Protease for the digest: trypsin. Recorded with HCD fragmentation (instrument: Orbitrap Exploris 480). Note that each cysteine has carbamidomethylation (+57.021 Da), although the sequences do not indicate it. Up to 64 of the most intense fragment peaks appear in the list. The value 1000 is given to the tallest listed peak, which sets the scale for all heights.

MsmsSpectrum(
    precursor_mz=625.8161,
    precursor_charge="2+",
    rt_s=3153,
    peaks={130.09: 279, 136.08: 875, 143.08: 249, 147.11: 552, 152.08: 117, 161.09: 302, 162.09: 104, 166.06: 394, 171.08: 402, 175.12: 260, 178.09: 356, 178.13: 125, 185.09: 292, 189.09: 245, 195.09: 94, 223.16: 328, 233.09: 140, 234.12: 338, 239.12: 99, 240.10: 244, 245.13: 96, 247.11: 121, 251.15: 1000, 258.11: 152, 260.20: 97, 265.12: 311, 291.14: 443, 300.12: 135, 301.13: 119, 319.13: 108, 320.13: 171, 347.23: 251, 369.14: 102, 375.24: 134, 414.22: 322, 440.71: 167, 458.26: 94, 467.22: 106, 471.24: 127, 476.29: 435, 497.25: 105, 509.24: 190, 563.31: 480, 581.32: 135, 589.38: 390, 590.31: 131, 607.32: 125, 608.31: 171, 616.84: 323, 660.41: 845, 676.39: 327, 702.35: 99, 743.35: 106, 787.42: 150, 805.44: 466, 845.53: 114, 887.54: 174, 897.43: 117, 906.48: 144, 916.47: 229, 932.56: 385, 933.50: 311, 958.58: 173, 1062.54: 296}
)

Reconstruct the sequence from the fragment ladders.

Taking the precursor at m/z 625.8161 with its charge of 2+, we get a neutral mass of 1249.618 Da.

y ions, from the C-terminus, starting at water plus a proton (19.018):
y1 147.11: +128.09 = K
y2 260.20: +113.09 = L/I
y3 347.23: +87.03 = S
y5 563.31: +216.08 = a mass that would fit D + T, or E + S
y6 676.39: +113.08 = L/I
y7 805.44: +129.05 = E
y8 933.50: +128.06 = Q
y9 1062.54: +129.04 = E
MH+ exceeds the last y ion by 188.08, corresponding to a mass that would fit S + T

What the steps support is [188.08]EQEL[216.08]SLK; they leave the rest open. L stands for leucine or isoleucine, which have the same mass.

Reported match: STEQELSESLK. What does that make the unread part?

The gap of 188.08 is ST, calculated 188.080.
The gap of 216.08 is SE, calculated 216.075.
The peptide's calculated mass is 1249.604 Da.

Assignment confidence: 90%
Identified fragments: y1 (147.11), y2 (260.20), y3 (347.23), y5 (563.31), y6 (676.39), y7 (805.44), y8 (933.50), y9 (1062.54), b2 (189.09), y1-NH3 (130.09), y7-H2O (787.42), y8-NH3 (916.47), b2-H2O (171.08), b3-H2O (300.12), a2 (161.09)